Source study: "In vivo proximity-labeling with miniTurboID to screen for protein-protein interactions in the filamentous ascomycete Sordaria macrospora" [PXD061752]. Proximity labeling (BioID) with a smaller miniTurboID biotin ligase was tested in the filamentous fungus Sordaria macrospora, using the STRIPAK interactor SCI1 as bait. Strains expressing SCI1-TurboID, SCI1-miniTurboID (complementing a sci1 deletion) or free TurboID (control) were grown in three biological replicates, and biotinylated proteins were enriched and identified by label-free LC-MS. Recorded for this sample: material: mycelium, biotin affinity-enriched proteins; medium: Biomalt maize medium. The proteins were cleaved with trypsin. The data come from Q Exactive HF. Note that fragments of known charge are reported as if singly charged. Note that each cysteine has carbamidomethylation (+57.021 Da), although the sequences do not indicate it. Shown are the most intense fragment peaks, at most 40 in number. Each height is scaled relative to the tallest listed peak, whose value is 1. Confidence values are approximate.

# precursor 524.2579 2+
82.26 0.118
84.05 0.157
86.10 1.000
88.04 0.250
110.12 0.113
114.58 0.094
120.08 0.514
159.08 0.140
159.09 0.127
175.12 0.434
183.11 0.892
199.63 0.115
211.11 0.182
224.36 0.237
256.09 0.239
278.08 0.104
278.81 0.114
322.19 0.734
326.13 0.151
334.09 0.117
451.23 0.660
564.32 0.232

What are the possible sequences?
(-17.03)-QVDGTIEFR (99%)

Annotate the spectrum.
* 84.05 = a1
* 86.10 = L/I immonium
* 88.04 = D immonium
* 120.08 = F immonium
* 159.08 = int(GT)
* 175.12 = y1
* 183.11 = a2
* 211.11 = b2
* 322.19 = y2
* 326.13 = b3
* 451.23 = y3
* 564.32 = y4

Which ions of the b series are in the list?
b2 and b3.

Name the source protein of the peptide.
Leptomycin B resistance protein pmd1 (SMACR_02009, A0A8S8ZYI5), residues 1095 to 1103.

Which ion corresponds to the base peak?
The signal at m/z 86.10 corresponds to L/I immonium, namely the immonium ion of leucine or isoleucine.